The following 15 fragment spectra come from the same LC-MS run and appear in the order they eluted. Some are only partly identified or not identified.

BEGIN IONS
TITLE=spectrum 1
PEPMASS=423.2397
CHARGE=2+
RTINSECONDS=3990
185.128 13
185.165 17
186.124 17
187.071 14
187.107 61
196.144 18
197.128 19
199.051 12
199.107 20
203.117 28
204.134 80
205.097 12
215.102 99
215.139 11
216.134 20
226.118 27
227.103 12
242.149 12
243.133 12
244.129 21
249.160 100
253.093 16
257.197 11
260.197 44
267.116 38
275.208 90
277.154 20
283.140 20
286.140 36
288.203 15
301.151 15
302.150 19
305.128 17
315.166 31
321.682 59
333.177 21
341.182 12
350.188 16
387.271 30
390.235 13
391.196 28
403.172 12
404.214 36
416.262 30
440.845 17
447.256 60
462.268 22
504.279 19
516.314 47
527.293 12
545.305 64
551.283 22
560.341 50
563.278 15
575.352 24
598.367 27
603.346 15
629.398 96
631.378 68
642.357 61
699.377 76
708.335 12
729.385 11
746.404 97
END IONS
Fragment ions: 275.208 -> y2 +KK, 390.235 -> y3 +D, 447.256 -> y4 +G, 560.341 -> y5 +L, 631.378 -> y6 +A, 746.404 -> y7 +D, 215.102 -> b2 +VD, 286.140 -> b3 +A, 350.188 -> b7^2, 257.197 -> y2-18, 729.385 -> y7-17, 341.182 -> b7-18^2, 187.107 -> a2, 242.149 -> internal-ALG, 301.151 -> internal-GDK
Interpretation: VDALGDKK [99%]
Modified residues: none
Bonds covered: 7 of 7
Protein match: Imidazoleglycerol-phosphate dehydratase (hisB, Q8KEF4)
Residues: 81-88
Organism: Chlorobaculum tepidum
Specificity: one end was not made by the enzyme

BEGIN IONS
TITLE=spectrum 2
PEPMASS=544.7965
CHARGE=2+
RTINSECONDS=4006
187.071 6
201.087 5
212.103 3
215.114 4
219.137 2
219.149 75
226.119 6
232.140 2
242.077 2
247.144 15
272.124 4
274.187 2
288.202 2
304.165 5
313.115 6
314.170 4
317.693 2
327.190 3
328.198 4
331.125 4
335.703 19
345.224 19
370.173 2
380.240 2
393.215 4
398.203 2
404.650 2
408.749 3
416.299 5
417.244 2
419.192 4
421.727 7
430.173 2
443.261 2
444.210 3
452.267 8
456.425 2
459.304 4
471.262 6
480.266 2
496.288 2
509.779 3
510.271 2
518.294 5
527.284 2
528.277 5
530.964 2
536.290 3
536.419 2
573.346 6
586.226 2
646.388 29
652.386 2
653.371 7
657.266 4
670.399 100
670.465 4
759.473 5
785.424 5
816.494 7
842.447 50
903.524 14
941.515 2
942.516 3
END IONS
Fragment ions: 274.187 -> y2 +VR, 459.304 -> y4 +GK, 573.346 -> y5 +N, 670.399 -> y6 +P, 335.703 -> y6^2, 785.424 -> y7 +D, 393.215 -> y7^2, 842.447 -> y8 +G, 421.727 -> y8^2, 941.515 -> y9 +V, 471.262 -> y9^2, 247.144 -> b2 +FV, 304.165 -> b3 +G, 419.192 -> b4 +D, 653.371 -> y6-17, 327.190 -> y6-17^2, 219.149 -> a2, 212.103 -> internal-PN, 272.124 -> internal-VGD, 496.288 -> internal-PNGKV
Interpretation: FVGDPNGKVR [99%]
Modified residues: none
Bonds covered: 7 of 9
Protein match: Peroxiredoxin (CT1747, Q8KBN8)
Residues: 122-131
Organism: Chlorobaculum tepidum
Specificity: one end was not made by the enzyme

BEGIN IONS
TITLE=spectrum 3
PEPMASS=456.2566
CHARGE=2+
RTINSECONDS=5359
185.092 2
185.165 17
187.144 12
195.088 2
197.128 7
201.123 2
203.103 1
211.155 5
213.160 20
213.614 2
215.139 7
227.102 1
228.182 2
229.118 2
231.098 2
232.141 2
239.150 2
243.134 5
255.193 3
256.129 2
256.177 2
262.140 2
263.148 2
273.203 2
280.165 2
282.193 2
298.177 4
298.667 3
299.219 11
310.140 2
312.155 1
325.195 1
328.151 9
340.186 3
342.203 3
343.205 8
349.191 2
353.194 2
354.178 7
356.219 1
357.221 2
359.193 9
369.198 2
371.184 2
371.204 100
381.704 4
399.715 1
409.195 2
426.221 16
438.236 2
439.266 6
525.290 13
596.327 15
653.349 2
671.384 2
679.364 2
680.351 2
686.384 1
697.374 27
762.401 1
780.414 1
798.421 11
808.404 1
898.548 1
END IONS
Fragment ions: 232.141 -> y2 +GR, 369.198 -> y3 +H, 426.221 -> y4 +G, 213.614 -> y4^2, 525.290 -> y5 +V, 263.148 -> y5^2, 596.327 -> y6 +A, 298.667 -> y6^2, 697.374 -> y7 +T, 349.191 -> y7^2, 798.421 -> y8 +T, 399.715 -> y8^2, 215.139 -> b2 +IT, 409.195 -> y4-17, 679.364 -> y7-18, 680.351 -> y7-17, 340.186 -> y7-18^2, 780.414 -> y8-18, 197.128 -> b2-18, 298.177 -> b3-18, 187.144 -> a2
Interpretation: ITTAVGHGR [99%]
Modified residues: none
Bonds covered: 7 of 8
Specificity: one end was not made by the enzyme

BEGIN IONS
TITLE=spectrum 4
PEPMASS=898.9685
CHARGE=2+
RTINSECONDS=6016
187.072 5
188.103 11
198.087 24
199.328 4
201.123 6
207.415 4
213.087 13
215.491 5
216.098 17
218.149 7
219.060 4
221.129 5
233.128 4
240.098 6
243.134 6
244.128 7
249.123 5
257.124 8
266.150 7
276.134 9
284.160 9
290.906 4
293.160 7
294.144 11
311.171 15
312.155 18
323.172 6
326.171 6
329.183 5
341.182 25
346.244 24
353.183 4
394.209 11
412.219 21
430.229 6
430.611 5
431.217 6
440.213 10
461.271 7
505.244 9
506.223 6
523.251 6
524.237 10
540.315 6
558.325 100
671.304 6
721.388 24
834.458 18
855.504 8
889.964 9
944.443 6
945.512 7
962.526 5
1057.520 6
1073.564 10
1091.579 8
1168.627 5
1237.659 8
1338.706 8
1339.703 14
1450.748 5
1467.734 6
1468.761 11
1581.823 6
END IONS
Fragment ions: 218.149 -> y2 +AK, 346.244 -> y3 +K, 461.271 -> y4 +D, 558.325 -> y5 +P, 721.388 -> y6 +Y, 962.526 -> y8 +QL, 1237.659 -> y10 +FQ, 1338.706 -> y11 +T, 1467.734 -> y12 +E, 216.098 -> b2 +QS, 329.183 -> b3 +I, 201.123 -> y2-17, 540.315 -> y5-18, 945.512 -> y8-17, 1073.564 -> y9-17, 198.087 -> b2-18, 311.171 -> b3-18, 312.155 -> b3-17, 440.213 -> b4-18, 944.443 -> b8-18, 1057.520 -> b9-18, 188.103 -> a2, 213.087 -> internal-PD, 221.129 -> internal-TF-28, 243.134 -> internal-IE, 244.128 -> internal-DK, 249.123 -> internal-TF, 257.124 -> internal-QQ, 276.134 -> internal-FQ, 341.182 -> internal-PDK, 412.219 -> internal-PDKA, 505.244 -> internal-TFQQ, 506.223 -> internal-ETFQ, 1339.703 -> y11 13C
Interpretation: QSIETFQQLYPDKAK at M+1 [99%]
Modified residues: none
Bonds covered: 10 of 14
Protein match: Outer membrane lipoprotein BamD-like domain-containing protein (CT0017, Q8KGF1)
Residues: 345-359
Organism: Chlorobaculum tepidum

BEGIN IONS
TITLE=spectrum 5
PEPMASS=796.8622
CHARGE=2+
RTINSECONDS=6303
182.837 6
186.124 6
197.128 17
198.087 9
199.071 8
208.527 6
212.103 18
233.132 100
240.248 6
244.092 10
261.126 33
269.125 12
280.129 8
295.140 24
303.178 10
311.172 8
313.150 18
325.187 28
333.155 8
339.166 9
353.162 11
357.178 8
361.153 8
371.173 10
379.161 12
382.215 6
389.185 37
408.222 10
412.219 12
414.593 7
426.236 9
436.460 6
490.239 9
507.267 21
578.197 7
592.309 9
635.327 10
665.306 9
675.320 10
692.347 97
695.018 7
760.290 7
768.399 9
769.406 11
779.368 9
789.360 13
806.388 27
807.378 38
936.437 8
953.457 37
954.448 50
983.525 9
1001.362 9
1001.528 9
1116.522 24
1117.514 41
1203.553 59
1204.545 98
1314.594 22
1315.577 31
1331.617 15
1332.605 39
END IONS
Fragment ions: 303.178 -> y2 +QR, 507.267 -> y4 +GF, 635.327 -> y5 +Q, 692.347 -> y6 +G, 807.378 -> y7 +N[Deamidated], 954.448 -> y8 +F, 1117.514 -> y9 +Y, 1204.545 -> y10 +S, 1332.605 -> y11 +Q, 261.126 -> b2 +M[Oxidation]L, 389.185 -> b3 +Q, 490.239 -> y4-17, 675.320 -> y6-17, 1314.594 -> y11-18, 1315.577 -> y11-17, 197.128 -> b2-64, 325.187 -> b3-64, 371.173 -> b3-18, 412.219 -> b4-64, 233.132 -> a2, 333.155 -> internal-QGF, 361.153 -> internal-QSY-18, 379.161 -> internal-QSY
Interpretation: M[Oxidation]LQSYFN[Deamidated]GQGFQR [85%]
Modified residues: oxidation on M1 and deamidation on N7
Bonds covered: 9 of 12
Protein match: Magnesium protoporphyrin IX methyltransferase (bchM, Q8KB38)
Residues: 14-26
Organism: Chlorobaculum tepidum

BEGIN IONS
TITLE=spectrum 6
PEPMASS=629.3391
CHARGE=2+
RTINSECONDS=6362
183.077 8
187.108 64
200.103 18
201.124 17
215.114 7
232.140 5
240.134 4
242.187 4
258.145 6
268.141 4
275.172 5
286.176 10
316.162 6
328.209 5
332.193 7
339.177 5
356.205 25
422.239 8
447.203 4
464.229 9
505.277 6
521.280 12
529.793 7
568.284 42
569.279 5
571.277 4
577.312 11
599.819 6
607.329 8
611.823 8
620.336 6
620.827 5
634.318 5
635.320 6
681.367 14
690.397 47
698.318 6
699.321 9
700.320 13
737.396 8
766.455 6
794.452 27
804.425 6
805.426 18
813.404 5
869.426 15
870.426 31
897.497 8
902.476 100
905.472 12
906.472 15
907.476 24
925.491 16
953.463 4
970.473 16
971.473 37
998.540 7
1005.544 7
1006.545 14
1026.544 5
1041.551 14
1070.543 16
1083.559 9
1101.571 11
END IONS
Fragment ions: 232.140 -> y2 +GR, 464.229 -> y4 +MT, 577.312 -> y5 +I, 690.397 -> y6 +L, 805.426 -> y7 +D, 902.476 -> y8 +P, 529.793 -> y9^2 +R, 200.103 -> b2 +AQ, 356.205 -> b3 +R, 568.284 -> b5 +PD, 681.367 -> b6 +L, 794.452 -> b7 +I, 925.491 -> b8 +M, 1026.544 -> b9 +T, 1083.559 -> b10 +G, 215.114 -> y2-17, 316.162 -> y3-17, 447.203 -> y4-17, 1041.551 -> y9-17, 521.280 -> y9-17^2, 183.077 -> b2-17, 339.177 -> b3-17, 907.476 -> b8-18, 328.209 -> a3, 766.455 -> a7, 897.497 -> a8, 998.540 -> a9, 620.336 -> parent-18^2, 620.827 -> parent-17^2
Interpretation: AQRPDLIMTGR [99%]
Modified residues: none
Bonds covered: 9 of 10
Protein match: Glutamine synthetase (glnA, Q8KCK4)
Residues: 214-224
Organism: Chlorobaculum tepidum
Specificity: one end was not made by the enzyme

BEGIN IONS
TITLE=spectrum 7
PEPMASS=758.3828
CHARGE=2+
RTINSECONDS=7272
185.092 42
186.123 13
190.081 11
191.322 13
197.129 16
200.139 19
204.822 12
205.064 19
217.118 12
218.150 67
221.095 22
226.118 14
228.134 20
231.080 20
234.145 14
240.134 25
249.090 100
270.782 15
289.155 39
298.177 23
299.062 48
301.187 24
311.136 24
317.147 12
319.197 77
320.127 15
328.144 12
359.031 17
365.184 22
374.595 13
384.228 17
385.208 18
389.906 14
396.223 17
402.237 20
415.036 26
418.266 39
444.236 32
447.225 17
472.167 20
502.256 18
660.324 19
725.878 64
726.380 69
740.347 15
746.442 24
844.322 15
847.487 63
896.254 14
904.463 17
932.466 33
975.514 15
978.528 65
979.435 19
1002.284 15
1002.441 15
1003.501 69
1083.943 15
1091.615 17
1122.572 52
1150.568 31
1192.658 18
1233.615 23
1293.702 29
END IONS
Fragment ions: 218.150 -> y2 +AK, 365.184 -> y3 +M[Oxidation], 444.236 -> b3 +TWR, 932.466 -> b7, 1003.501 -> b8 +A, 502.256 -> b8^2, 1150.568 -> b9 +F, 200.139 -> y2-18, 301.187 -> y3-64, 904.463 -> a7, 1122.572 -> a9, 725.878 -> parent-64^2, 726.380 -> parent-64^2 13C
Interpretation: TWRPVYEAFM[Oxidation]AK at M+1 [35%]

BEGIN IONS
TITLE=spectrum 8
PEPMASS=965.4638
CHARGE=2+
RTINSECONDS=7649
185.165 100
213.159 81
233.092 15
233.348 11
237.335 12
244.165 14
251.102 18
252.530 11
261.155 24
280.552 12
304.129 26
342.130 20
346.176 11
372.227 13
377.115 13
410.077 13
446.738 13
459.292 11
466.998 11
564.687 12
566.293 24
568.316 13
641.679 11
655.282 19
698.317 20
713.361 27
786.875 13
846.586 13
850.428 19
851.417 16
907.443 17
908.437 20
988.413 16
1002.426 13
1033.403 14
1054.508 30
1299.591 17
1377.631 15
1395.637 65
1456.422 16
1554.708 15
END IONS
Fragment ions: 261.155 -> y3 +GGK, 566.293 -> y6 +GTF, 713.361 -> y7 +F, 850.428 -> y8 +H, 907.443 -> y9 +G, 1054.508 -> y10 +F, 1395.637 -> y13 +PDE, 698.317 -> y13^2, 213.159 -> b2 +VI, 1377.631 -> y13-18, 185.165 -> a2, 233.092 -> internal-YS-18, 251.102 -> internal-YS, 342.130 -> internal-PDE
Interpretation: VIYSAPDEFGHFGTFGGK at M+1 [90%]
Modified residues: none
Bonds covered: 8 of 17
Protein match: Tryptophan synthase beta chain (trpB-1, Q8KF11)
Residues: 5-22
Organism: Chlorobaculum tepidum

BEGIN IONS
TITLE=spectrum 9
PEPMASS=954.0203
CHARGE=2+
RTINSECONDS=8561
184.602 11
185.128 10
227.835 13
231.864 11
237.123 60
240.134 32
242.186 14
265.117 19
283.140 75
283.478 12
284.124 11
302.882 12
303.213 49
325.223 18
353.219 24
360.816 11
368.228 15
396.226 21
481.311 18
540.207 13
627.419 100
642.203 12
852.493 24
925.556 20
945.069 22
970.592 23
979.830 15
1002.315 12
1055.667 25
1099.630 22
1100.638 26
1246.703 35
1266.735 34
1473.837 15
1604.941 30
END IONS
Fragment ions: 627.419 -> y6, 970.592 -> y9 +TEI, 1099.630 -> y10 +E, 1246.703 -> y11 +F, 1473.837 -> y13 +NL, 265.117 -> b2 +TY, 237.123 -> a2, 240.134 -> internal-PAA, 283.140 -> internal-PAN, 353.219 -> internal-IPAA, 396.226 -> internal-PANL, 481.311 -> internal-PAALK, 1100.638 -> y10 13C
Interpretation: TYPANLFETEIPAALKK at M+1 [90%]
Modified residues: none
Bonds covered: 6 of 16
Protein match: Pyruvate, phosphate dikinase (ppd, Q8KBV0)
Residues: 72-88
Organism: Chlorobaculum tepidum

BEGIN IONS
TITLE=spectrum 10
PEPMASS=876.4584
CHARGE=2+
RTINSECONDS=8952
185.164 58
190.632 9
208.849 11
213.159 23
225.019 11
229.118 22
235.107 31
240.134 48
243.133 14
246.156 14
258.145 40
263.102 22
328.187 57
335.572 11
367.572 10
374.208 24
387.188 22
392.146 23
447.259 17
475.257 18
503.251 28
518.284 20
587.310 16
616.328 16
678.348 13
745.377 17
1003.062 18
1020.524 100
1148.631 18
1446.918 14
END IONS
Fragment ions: 518.284 -> y4, 1020.524 -> y8, 1148.631 -> y9 +K, 213.159 -> b2 +VL, 328.187 -> b3 +D, 475.257 -> b4 +F, 258.145 -> y2-18, 387.188 -> y3-18, 185.164 -> a2, 447.259 -> a4, 229.118 -> internal-LD, 235.107 -> internal-DF-28, 243.133 -> internal-EL, 263.102 -> internal-DF, 374.208 -> internal-PLY, 392.146 -> internal-DFE, 503.251 -> internal-PLYE, 745.377 -> internal-PLYELE
Interpretation: VLDFEKPLYELEEK [90%]
Modified residues: none
Bonds covered: 6 of 13
Protein match: Acetyl-coenzyme A carboxylase carboxyl transferase subunit alpha (accA, Q8KG09)
Residues: 6-19
Organism: Chlorobaculum tepidum
Specificity: one end was not made by the enzyme

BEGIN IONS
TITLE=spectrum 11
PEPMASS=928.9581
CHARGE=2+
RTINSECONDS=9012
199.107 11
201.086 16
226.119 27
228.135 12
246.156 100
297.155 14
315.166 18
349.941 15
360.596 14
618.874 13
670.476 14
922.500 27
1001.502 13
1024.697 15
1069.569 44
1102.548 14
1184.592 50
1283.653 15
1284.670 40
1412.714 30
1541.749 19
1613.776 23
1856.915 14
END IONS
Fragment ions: 246.156 -> y2 +AR, 922.500 -> y8, 1069.569 -> y9 +F, 1184.592 -> y10 +D, 1283.653 -> y11 +V, 1412.714 -> y12 +E, 1541.749 -> y13 +E, 315.166 -> b3 +DKA, 226.119 -> b2-18, 297.155 -> b3-18, 201.086 -> internal-AE
Interpretation: DKAEEVDFATLLYDAR at M+1 [90%]
Modified residues: none
Bonds covered: 7 of 15
Protein match: Uncharacterized protein (CT0828, Q8KE62)
Residues: 197-212
Organism: Chlorobaculum tepidum

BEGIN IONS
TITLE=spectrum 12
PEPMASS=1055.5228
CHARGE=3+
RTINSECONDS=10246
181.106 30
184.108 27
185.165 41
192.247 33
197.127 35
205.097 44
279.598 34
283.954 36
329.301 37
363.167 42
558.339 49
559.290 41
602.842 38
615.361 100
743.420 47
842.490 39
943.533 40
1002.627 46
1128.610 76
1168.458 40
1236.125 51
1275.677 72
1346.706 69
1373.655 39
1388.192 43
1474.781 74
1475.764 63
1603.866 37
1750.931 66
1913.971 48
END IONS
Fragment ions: 558.339 -> y4, 615.361 -> y5 +G, 743.420 -> y6 +Q, 842.490 -> y7 +V, 943.533 -> y8 +T, 1128.610 -> y10 +AN, 1275.677 -> y11 +F, 1346.706 -> y12 +A, 1474.781 -> y13 +Q, 1236.125 -> y21^2, 197.127 -> internal-PV, 205.097 -> internal-GF, 363.167 -> internal-SQF, 559.290 -> internal-PVSQF
Interpretation: GGFGSSVTPVSQFYFQQAFANTVQGPWKK at M+1 [85%]
Modified residues: none
Bonds covered: 10 of 28
Protein match: Oxaloacetate decarboxylase, alpha subunit (oadA, Q8KE56)
Residues: 342-370
Organism: Chlorobaculum tepidum

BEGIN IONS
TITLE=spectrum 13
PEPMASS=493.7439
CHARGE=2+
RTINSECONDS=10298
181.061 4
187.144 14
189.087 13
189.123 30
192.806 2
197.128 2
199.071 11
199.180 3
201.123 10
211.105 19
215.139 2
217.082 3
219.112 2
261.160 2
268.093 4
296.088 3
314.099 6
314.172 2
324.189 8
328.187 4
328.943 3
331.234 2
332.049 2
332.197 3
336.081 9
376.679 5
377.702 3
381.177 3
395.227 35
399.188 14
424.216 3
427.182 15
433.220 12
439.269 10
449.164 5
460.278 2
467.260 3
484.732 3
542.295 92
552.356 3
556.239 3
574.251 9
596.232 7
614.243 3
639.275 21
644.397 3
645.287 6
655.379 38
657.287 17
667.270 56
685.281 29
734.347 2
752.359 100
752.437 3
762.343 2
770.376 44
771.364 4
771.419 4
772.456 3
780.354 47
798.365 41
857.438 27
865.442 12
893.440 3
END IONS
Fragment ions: no assignments
Interpretation: not identified

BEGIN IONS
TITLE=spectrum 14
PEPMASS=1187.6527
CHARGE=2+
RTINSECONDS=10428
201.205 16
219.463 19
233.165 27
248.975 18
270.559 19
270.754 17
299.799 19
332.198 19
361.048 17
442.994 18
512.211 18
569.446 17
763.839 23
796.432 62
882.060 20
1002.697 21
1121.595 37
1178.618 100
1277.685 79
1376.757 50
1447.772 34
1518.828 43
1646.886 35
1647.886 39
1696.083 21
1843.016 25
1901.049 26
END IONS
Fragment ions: 796.432 -> y6, 1121.595 -> y9 +PVE, 1178.618 -> y10 +G, 1277.685 -> y11 +V, 1376.757 -> y12 +V, 1518.828 -> y14 +AA, 1646.886 -> y16 +GA, 1843.016 -> y18 +PV, 332.198 -> b3 +FLA, 233.165 -> a2, 1647.886 -> y16 13C
Interpretation: FLAAAGPVGAAAVVGPVEPFYLTR at M+1 [90%]
Modified residues: none
Bonds covered: 9 of 23
Protein match: Uncharacterized protein (CT0912, Q8KDY2)
Residues: 291-314
Organism: Chlorobaculum tepidum

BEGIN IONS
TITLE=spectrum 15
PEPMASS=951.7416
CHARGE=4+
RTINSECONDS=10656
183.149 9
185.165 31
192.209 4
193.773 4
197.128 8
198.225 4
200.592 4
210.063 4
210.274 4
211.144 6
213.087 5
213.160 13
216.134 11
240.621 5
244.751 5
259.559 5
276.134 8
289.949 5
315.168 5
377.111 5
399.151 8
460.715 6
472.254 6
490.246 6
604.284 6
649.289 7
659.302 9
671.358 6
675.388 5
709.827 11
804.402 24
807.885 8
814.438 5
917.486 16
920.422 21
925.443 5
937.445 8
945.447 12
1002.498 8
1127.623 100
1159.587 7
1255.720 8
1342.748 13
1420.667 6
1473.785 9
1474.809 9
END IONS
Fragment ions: 490.246 -> y4, 604.284 -> y5 +N, 804.402 -> y7 +SI, 917.486 -> y8 +I, 1127.623 -> y10 +PI, 1255.720 -> y11 +K, 1342.748 -> y12 +S, 1473.785 -> y13 +M, 213.160 -> b2 +VI, 185.165 -> a2, 183.149 -> internal-PI-28, 197.128 -> internal-PV, 211.144 -> internal-PI, 213.087 -> internal-DP, 216.134 -> internal-SK, 276.134 -> internal-FQ, 315.168 -> internal-SIN, 399.151 -> internal-DPGE, 472.254 -> internal-PVFQ, 649.289 -> internal-PGEDLH
Interpretation: VIDPGEDLHRDPWNTPVFQIMSKPIISINPSMR at M+1 [90%]
Modified residues: none
Bonds covered: 9 of 32
Protein match: CBS domain protein (CT2044, Q8KAV7)
Residues: 67-99
Organism: Chlorobaculum tepidum

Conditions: The biological source of the sample is Chlorobaculum tepidum TLS. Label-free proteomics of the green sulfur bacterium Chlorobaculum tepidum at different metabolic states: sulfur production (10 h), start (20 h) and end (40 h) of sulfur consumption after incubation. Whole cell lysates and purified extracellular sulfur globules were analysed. The sample: material: whole cell lysate; time: 40 hours post incubation. The sample was digested using trypsin. The fragmentation method was HCD.